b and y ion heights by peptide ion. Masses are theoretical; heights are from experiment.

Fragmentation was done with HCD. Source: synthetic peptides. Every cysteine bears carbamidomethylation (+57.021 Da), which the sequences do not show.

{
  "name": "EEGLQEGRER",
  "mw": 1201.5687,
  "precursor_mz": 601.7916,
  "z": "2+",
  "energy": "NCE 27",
  "peaks": [[472.7491, 999, "y8++"], [537.2703, 500, "y9++"], [175.1190, 302, "y1"], [1028.4644, 273, "b9"], [517.2841, 161, "y4"], [774.3853, 56, "y6"], [316.1139, 50, "b3"], [444.2383, 44, "y7++"], [259.0925, 44, "b2"], [304.1616, 43, "y2"], [899.4218, 42, "b8"], [557.2566, 41, "b5"], [646.3267, 37, "y5"], [387.6963, 36, "y6++"], [686.2991, 31, "b6"]]
}

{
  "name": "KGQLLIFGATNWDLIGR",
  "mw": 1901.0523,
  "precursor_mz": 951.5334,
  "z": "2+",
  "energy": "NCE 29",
  "peaks": [[1249.6324, 999, "y11"], [1102.5640, 763, "y10"], [540.3504, 609, "b5"], [653.4344, 606, "b6"], [1362.7164, 479, "y12"], [458.3085, 363, "y4"], [800.5029, 338, "b7"], [427.2664, 267, "b4"], [232.1404, 197, "y2"], [974.5054, 192, "y8"], [314.1823, 162, "b3"], [1045.5425, 143, "y9"], [1475.8005, 143, "y13"], [175.1190, 135, "y1"], [873.4577, 114, "y7"], [928.5615, 105, "b9"], [573.3355, 68, "y5"], [345.2245, 66, "y3"], [759.4148, 56, "y6"], [186.1237, 49, "b2"], [857.5244, 46, "b8"], [887.4860, 30, "y16++"], [1588.8846, 23, "y14"], [722.8828, 23, "b13++"], [779.4248, 20, "b14++"]]
}

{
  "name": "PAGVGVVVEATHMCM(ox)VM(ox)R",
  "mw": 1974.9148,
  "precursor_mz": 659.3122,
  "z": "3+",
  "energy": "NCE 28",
  "peaks": [[826.3748, 999, "y14++"], [904.4197, 705, "y16++"], [226.1186, 564, "b3"], [169.0972, 539, "b2"], [939.9383, 430, "y17++"], [748.3298, 402, "y12++"], [325.1870, 365, "b4"], [797.8641, 213, "y13++"], [175.1190, 191, "y1"], [481.2769, 165, "b6"], [382.2085, 83, "b5"], [498.6978, 82, "y7++"], [649.2614, 71, "y10++"], [698.7957, 59, "y11++"], [559.3036, 56, "b12++"]]
}

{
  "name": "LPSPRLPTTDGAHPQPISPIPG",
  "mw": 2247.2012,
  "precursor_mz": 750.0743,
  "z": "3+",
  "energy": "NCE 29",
  "peaks": [[173.0921, 999, "y2"], [1038.5654, 719, "b20++"], [784.9126, 223, "b15++"], [933.4971, 153, "b18++"], [1343.7067, 122, "b13"], [889.9810, 105, "b17++"], [982.0234, 80, "b19++"], [211.1441, 47, "b2"], [1078.5891, 44, "b10"], [1568.8180, 38, "b15"], [672.3569, 32, "b13++"], [298.1761, 30, "b3"], [1206.6477, 28, "b12"], [395.2289, 15, "b4"], [833.4390, 14, "b16++"]]
}

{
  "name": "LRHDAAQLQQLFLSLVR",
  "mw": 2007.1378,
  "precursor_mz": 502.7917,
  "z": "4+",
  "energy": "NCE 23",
  "peaks": [[581.3098, 999, "b10++"], [453.2512, 674, "b8++"], [637.8518, 672, "b11++"], [587.3875, 531, "y5"], [734.4559, 523, "y6"], [474.3035, 496, "y4"], [517.2805, 326, "b9++"], [387.8756, 263, "b10+++"], [711.3860, 241, "b12++"], [396.7092, 125, "b7++"], [345.1894, 119, "b9+++"], [425.5703, 106, "b11+++"], [387.2714, 83, "y3"], [847.5400, 82, "y7"], [274.1874, 62, "y2"], [367.7316, 55, "y6++"], [294.1974, 54, "y5++"], [474.5931, 35, "b12+++"], [792.4111, 31, "b7"], [975.5986, 28, "y8"], [767.9281, 27, "b13++"], [237.6554, 24, "y4++"], [905.4952, 21, "b8"], [175.1190, 19, "y1"], [332.6799, 15, "b6++"], [297.1613, 12, "b5++"], [593.3154, 12, "b5"], [664.3525, 11, "b6"], [552.3322, 11, "y9++"], [1033.5537, 11, "b9"], [541.2985, 10, "b14+++"], [811.4441, 9, "b14++"], [261.6428, 9, "b4++"]]
}

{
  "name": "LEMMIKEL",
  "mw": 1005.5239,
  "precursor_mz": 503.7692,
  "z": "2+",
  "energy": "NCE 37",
  "peaks": [[243.1339, 999, "b2"], [389.2395, 616, "y3"], [374.1744, 141, "b3"], [132.1019, 131, "y1"], [502.3235, 102, "y4"], [764.4045, 54, "y6"], [505.2149, 40, "b4"], [261.1445, 34, "y2"], [875.4365, 24, "b7"], [746.3939, 18, "b6"], [893.4471, 15, "y7"]]
}

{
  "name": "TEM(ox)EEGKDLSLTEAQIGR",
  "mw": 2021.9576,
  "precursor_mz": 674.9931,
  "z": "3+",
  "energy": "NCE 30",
  "peaks": [[774.4105, 999, "y7"], [673.3628, 782, "y6"], [544.3202, 735, "y5"], [231.0975, 418, "b2"], [473.2831, 328, "y4"], [896.9409, 281, "y16++"], [345.2245, 239, "y3"], [232.1404, 216, "y2"], [974.5266, 214, "y9"], [887.4945, 211, "y8"], [823.4232, 194, "y15++"], [175.1190, 191, "y1"], [1136.4775, 151, "b10"], [625.2845, 123, "b11++"], [468.6844, 117, "b8++"], [568.7424, 105, "b10++"], [387.7089, 95, "y7++"], [378.1329, 68, "b3"], [758.9019, 68, "y14++"], [636.2181, 59, "b5"]]
}

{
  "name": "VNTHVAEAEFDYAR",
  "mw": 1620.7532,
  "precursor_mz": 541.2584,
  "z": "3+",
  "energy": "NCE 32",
  "peaks": [[671.3148, 999, "y5"], [524.2463, 858, "y4"], [409.2194, 810, "y3"], [822.4105, 303, "b8"], [751.3734, 290, "b7"], [452.2252, 284, "b4"], [551.2936, 272, "b5"], [800.3574, 255, "y6"], [951.4531, 217, "b9"], [622.3307, 177, "b6"], [175.1190, 169, "y1"], [246.1561, 155, "y2"], [871.3945, 127, "y7"], [1071.4741, 111, "y9"], [336.1610, 91, "y5++"], [654.3044, 58, "y11++"], [214.1186, 53, "b2"], [1000.4371, 52, "y8"], [376.1903, 45, "b7++"], [1170.5426, 44, "y10"], [411.7089, 31, "b8++"], [276.1505, 19, "b5++"], [761.8497, 18, "y13++"], [704.8282, 15, "y12++"], [1213.5483, 12, "b11"], [311.6690, 12, "b6++"], [205.1133, 9, "y3++"], [476.2302, 8, "b9++"], [315.1663, 7, "b3"], [436.2009, 6, "y7++"]]
}

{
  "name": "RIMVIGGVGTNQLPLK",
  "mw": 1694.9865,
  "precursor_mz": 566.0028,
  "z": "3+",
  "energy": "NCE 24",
  "peaks": [[727.4283, 999, "b7"], [870.5043, 713, "y8"], [357.2496, 535, "y3"], [826.4968, 371, "b8"], [500.3014, 286, "b4"], [613.3854, 272, "b5"], [613.8373, 246, "b12++"], [712.4352, 244, "y6"], [364.2178, 213, "b7++"], [813.4828, 194, "y7"], [435.7558, 185, "y8++"], [413.7520, 137, "b8++"], [335.7071, 134, "b6++"], [470.3337, 130, "y4"], [147.1128, 121, "y1"], [883.5182, 103, "b9"], [598.3923, 83, "y5"], [485.2900, 81, "y9++"], [407.2451, 76, "y7++"], [442.2628, 67, "b9++"], [492.7866, 59, "b10++"], [1083.6157, 57, "y11"], [542.3115, 47, "y11++"], [356.7213, 47, "y6++"], [260.1969, 43, "y2"], [401.2329, 37, "b3"], [307.1964, 35, "b5++"], [984.5659, 35, "b10"], [513.8007, 35, "y10++"], [201.1201, 33, "b3++"], [969.5728, 23, "y9"], [1226.6674, 23, "b12"], [549.8080, 23, "b11++"], [598.8535, 19, "y12++"], [1026.5942, 18, "y10"]]
}

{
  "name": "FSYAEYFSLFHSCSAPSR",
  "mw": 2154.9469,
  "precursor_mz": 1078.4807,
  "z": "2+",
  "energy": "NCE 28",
  "peaks": [[1048.4629, 999, "y9"], [901.3945, 962, "y8"], [1248.5790, 907, "y11"], [764.3356, 687, "y7"], [1395.6473, 580, "y12"], [359.2037, 433, "y3"], [779.8590, 390, "y13++"], [1161.5470, 371, "y10"], [961.4305, 327, "y16++"], [844.3803, 279, "y14++"], [879.8989, 279, "y15++"], [1558.7107, 271, "y13"], [761.3141, 250, "b6"], [598.2507, 220, "b5"], [677.3035, 210, "y6"], [698.3273, 167, "y12++"], [469.2082, 165, "b4"], [517.2729, 160, "y5"], [1004.9465, 151, "y17++"], [1392.6259, 138, "b11"], [398.1711, 125, "b3"], [1687.7533, 108, "y14"], [175.1190, 66, "y1"], [908.3825, 65, "b7"], [235.1077, 62, "b2"], [995.4146, 55, "b8"], [624.7932, 51, "y11++"], [1108.4985, 49, "b9"], [430.2408, 48, "y4"]]
}